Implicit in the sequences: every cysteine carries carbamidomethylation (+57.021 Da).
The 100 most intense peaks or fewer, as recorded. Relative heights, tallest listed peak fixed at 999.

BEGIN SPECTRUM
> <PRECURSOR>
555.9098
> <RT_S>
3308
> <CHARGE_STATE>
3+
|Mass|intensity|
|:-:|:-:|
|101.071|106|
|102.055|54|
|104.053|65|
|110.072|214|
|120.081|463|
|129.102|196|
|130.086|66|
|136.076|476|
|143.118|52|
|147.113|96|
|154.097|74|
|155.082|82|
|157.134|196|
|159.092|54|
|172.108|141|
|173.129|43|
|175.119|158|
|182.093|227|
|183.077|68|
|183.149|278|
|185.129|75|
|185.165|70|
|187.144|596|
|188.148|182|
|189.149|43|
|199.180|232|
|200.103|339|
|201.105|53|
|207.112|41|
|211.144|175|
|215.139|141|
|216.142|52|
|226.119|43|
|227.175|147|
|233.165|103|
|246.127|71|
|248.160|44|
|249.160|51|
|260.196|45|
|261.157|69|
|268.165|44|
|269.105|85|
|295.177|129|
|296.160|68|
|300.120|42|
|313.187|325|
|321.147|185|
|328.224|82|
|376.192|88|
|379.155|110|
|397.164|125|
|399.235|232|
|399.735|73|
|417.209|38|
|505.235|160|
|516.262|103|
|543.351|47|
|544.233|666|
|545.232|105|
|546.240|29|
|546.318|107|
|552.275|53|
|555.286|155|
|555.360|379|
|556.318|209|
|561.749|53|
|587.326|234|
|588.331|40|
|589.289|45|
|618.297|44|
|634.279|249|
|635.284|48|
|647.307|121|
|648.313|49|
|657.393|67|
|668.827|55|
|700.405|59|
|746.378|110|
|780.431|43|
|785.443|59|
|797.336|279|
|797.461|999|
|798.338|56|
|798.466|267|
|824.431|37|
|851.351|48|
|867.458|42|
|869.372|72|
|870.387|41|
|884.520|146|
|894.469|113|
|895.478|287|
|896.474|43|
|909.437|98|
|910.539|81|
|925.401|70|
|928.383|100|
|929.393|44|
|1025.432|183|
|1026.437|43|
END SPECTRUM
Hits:
1. HMQFPPMYEENSR, 99%
Chemical formula: C72H104N20O22S2; Theoretical neutral mass: 1664.7075 Da; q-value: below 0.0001; Protein: Secretogranin-2 (SCG2, P13521); Location: 163-175; Residues whose order the peaks leave open: H1-M2, N11-S12
What each peak is:
101.071 → imm. Q
102.055 → imm. E
104.053 → imm. M
110.072 → imm. H
120.081 → imm. F
136.076 → imm. Y
175.119 → y1+
269.105 → b2+
321.147 → b5++
376.192 → y3+
379.155 → b3-H2O+
397.164 → b3+
505.235 → y4+
544.233 → b4+
545.232 → b4+ isotope
546.240 → b4+ 2nd isotope
561.749 → y9++
634.279 → y5+
635.284 → y5+ isotope
797.336 → y6+
798.338 → y6+ isotope
869.372 → b7+
928.383 → y7+
929.393 → y7+ isotope
1025.432 → y8+
1026.437 → y8+ isotope

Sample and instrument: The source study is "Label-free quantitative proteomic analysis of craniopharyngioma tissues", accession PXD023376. The sample material stems from Homo sapiens. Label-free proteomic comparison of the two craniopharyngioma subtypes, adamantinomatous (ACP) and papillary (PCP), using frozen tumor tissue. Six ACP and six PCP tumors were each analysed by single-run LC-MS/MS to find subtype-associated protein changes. Conditions of this sample: material: tumor tissue; clinical group: adamantinomatous craniopharyngioma. The enzyme used for digestion was trypsin. Measured on Q Exactive Plus (HCD).